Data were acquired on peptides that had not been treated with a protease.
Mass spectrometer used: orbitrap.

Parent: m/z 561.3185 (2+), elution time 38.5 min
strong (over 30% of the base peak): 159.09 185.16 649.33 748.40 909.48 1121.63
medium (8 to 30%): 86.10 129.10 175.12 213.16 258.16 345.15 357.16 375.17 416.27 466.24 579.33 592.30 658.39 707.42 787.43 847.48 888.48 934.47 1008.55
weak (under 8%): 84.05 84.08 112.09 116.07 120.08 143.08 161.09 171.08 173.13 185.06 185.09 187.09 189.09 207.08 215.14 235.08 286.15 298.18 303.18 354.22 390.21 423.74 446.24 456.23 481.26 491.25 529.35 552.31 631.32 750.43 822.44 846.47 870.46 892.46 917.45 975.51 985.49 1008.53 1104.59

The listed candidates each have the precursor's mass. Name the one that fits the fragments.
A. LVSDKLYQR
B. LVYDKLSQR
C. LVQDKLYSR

(A)

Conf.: secure, 99%
Ion assignments: imm Q-17 at 84.05 | imm K-17 at 84.08 | imm L/I at 86.10 | imm R-17 at 112.09 | y1 at 175.12 | a2 at 185.16 | b2 at 213.16 | y2-17 at 286.15 | y2 at 303.18 | y5^2 at 354.22 | y7-18^2 at 446.24 | y3 at 466.24 | p-18^2 at 552.31 | y4 at 579.33 | y5 at 707.42 | y6 at 822.44 | y7-17 at 892.46 | y7 at 909.48 | y8 at 1008.55 | p at 1121.63
Likely also present: M(+15.99)STEEIIQR, charge 2, m/z 561.78; its peaks: b2 at 235.08 | y3 at 416.27 | y4 at 529.35 | y5 at 658.39 | y6 at 787.43 | y7 at 888.48